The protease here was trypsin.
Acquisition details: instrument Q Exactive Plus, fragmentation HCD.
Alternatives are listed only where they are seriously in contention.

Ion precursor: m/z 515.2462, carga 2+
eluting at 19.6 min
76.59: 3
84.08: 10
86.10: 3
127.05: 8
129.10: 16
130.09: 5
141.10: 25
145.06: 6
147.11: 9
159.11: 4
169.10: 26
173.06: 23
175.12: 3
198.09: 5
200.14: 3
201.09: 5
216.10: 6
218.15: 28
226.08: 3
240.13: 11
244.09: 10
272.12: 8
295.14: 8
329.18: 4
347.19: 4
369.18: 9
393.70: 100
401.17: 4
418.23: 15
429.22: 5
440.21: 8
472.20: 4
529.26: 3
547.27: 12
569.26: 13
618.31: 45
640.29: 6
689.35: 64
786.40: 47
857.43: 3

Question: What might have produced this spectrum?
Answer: GDAPAAEAEAK [99%]

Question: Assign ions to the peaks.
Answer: 84.08 immonium K-NH3, 129.10 y1-H2O, 130.09 y1-NH3, 141.10 AP-CO internal, 145.06 a2, 147.11 y1, 169.10 AP internal, 173.06 b2, 200.14 y2-H2O, 201.09 AE internal, 216.10 a3, 218.15 y2, 226.08 b3-H2O, 240.13 APA internal, 244.09 b3, 272.12 AAE internal, 329.18 y3-H2O, 347.19 y3, 369.18 PAAE internal, 393.70 y8++, 401.17 AEAE internal, 418.23 y4, 429.22 y9++, 440.21 PAAEA internal, 529.26 y5-H2O, 547.27 y5, 569.26 PAAEAE internal, 618.31 y6, 689.35 y7, 786.40 y8, 857.43 y9

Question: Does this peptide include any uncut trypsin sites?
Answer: It has none.

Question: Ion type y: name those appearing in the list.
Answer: y1, y2, y3, y4, y5, y6, y7, y8 and y9.

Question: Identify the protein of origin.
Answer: Neuromodulin (Gap43, P06837), residues 57 to 67.